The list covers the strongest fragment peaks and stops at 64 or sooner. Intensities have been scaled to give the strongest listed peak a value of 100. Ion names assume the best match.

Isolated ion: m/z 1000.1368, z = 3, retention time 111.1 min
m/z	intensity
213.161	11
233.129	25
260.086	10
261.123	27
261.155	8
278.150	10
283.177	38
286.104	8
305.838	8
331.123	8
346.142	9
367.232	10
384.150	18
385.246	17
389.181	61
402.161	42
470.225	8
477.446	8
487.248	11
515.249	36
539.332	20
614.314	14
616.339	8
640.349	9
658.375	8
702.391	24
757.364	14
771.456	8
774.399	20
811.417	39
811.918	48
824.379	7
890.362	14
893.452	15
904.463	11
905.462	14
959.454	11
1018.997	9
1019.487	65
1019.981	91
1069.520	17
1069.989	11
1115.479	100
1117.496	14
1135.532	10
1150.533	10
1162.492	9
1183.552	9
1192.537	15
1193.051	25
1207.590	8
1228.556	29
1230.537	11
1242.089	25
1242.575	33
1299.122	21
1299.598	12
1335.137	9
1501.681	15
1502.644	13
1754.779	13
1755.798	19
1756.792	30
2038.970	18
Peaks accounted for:
* 539.332 = y5
* 702.391 = y6 +Y
* 904.463 = y8 +SD
* 1135.532 = y20++
* 1193.051 = y21++ +D
* 1299.122 = y23++ +IV
* 260.086 = b3 +SGD
* 331.123 = b4 +A
* 402.161 = b5 +A
* 515.249 = b6 +I
* 614.314 = b7 +V
* 959.454 = b10 +DMV
* 1230.537 = b23++
* 384.150 = b5-H2O
* 487.248 = a6
* 283.177 = int. PGK
* 346.142 = int. VDM
Leading candidate: SGDAAIVDMVPGKPMYVESFSDYPPLGR
How sure: good
Modifications: none
Explained intensity: 25%
Protein: LOW QUALITY PROTEIN: elongation factor 1-alpha 1-like (LOC100759000, A0A9J7GWW3)
Protein positions: 287-314
Neutral mass: 2997.389 Da
Residues whose order the peaks leave open: S1-D3, M9-V10, P11-F20, S21-D22, P24-R28

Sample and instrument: Organism of origin: Cricetulus griseus. Sample details: strain: CHO-K1 (monoclonal antibody producing); material: cells; medium: SFM-II; treatment: 37 °C (no shift). Protease for the digest: trypsin. The spectra come from Orbitrap Eclipse, and fragmentation was by HCD.